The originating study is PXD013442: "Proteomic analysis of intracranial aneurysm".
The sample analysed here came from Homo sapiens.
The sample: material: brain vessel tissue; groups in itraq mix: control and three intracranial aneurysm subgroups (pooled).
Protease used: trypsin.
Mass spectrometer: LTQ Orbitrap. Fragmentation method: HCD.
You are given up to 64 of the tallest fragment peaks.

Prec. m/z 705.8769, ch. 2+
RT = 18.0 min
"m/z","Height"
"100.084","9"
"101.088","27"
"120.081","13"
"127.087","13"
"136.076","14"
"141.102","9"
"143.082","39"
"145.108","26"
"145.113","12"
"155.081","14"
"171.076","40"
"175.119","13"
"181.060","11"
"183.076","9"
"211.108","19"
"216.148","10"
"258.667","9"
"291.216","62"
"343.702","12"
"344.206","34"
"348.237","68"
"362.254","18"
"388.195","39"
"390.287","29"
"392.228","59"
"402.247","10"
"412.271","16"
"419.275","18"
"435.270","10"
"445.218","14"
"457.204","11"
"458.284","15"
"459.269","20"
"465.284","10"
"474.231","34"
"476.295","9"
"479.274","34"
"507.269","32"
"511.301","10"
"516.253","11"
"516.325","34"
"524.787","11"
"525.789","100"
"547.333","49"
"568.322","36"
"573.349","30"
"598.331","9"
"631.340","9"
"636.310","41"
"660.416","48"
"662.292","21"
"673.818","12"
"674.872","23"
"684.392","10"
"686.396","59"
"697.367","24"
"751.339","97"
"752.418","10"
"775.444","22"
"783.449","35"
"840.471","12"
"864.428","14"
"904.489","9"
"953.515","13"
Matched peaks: -
Candidates, best first: no confident match